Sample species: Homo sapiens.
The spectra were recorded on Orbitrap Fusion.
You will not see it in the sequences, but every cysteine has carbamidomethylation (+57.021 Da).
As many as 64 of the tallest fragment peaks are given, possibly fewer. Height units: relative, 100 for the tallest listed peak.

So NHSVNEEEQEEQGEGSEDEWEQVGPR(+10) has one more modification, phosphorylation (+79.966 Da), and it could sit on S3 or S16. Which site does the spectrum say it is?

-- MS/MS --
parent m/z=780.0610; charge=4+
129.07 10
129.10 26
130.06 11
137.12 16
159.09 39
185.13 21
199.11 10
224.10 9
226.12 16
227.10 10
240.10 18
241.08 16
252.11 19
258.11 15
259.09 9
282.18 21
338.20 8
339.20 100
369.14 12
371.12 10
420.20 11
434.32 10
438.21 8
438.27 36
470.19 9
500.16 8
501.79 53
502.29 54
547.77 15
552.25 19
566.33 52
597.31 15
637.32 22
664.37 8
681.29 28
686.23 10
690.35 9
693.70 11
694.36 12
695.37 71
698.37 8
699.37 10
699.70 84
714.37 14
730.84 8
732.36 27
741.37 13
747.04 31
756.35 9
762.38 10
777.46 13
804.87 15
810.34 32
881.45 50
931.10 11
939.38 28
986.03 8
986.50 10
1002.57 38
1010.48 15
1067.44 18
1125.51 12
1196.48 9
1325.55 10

S16 fits b6 at 681.29, b7 at 810.34 and b8 at 939.38; the alternative, S3, fails to. The answer is S16, corresponding to NHSVNEEEQEEQGEGS(ph)EDEWEQVGPR(+10).

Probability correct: 99%
Explained peaks: 185.13: y1 | 282.18: y2 | 339.20: y3 | 438.27: y4 | 566.33: y5 | 695.37: y6 | 881.45: y7 | 1010.48: y8 | 1125.51: y9 | 252.11: b2 | 438.21: b4 | 552.25: b5 | 681.29: b6 | 810.34: b7 | 939.38: b8 | 470.19: b8++ | 1067.44: b9 | 1196.48: b10 | 420.20: b4-H2O | 240.10: int. EQ-H2O | 241.08: int. EE-H2O | 258.11: int. EQ | 259.09: int. EE | 159.09: immonium W